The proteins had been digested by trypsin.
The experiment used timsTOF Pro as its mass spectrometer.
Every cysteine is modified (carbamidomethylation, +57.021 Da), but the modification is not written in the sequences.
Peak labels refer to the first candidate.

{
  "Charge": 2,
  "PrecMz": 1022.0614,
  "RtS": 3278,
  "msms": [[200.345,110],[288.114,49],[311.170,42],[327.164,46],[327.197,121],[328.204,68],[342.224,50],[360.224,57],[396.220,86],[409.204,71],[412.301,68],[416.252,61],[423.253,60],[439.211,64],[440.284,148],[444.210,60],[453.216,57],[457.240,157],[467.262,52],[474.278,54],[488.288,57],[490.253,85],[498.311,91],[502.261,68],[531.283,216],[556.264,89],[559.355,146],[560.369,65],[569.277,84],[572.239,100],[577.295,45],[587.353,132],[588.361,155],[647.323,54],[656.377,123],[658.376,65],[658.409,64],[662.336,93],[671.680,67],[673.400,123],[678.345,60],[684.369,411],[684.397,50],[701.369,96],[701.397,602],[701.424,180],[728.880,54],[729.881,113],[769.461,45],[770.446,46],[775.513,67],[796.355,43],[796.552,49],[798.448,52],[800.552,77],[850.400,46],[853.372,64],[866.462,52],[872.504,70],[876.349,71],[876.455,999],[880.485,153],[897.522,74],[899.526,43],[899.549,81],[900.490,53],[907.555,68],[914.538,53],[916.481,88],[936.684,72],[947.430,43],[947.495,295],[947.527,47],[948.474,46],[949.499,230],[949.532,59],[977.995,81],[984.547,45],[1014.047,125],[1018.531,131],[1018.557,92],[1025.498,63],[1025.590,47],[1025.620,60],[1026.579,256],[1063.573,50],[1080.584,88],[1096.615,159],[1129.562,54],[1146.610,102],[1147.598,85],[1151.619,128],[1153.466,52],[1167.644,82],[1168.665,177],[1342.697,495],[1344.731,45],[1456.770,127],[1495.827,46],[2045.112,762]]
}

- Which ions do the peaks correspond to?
  - 311.170: internal-NPV
- 327.197: b_3
- 396.220: internal-PVQA
- 423.253: b_4-NH3
- 440.284: b_4
- 467.262: internal-PVQAA
- 488.288: internal-LNIF
- 531.283: y_4
- 559.355: a_5
- 587.353: b_5
- 673.400: a_6
- 678.345: y_5
- 684.369: b_6-NH3
- 701.397: b_6
- 728.880: y_13^2+
- 798.448: b_7
- 876.455: y_7
- 880.485: b_8-NH3
- 897.522: b_8
- 947.495: y_8
- 1018.531: y_9
- 1025.590: b_9
- 1096.615: b_10
- 1129.562: y_10-NH3
- 1146.610: y_10
- 1167.644: b_11
- 1342.697: y_12
- 1456.770: y_13

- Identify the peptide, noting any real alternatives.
    VLNIFNPVQAAPTFDQIR (strong)

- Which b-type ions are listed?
  b3, b4, b5, b6, b7, b8, b9, b10 and b11.

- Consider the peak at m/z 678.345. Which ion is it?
  The ion y_5 gives the peak at m/z 678.345; it corresponds to the last 5 residues (FDQIR), charge 1+.

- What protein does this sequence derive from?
  DNA-directed RNA polymerase subunit beta' (rpoC, Q9AAU1), residues 5 to 22.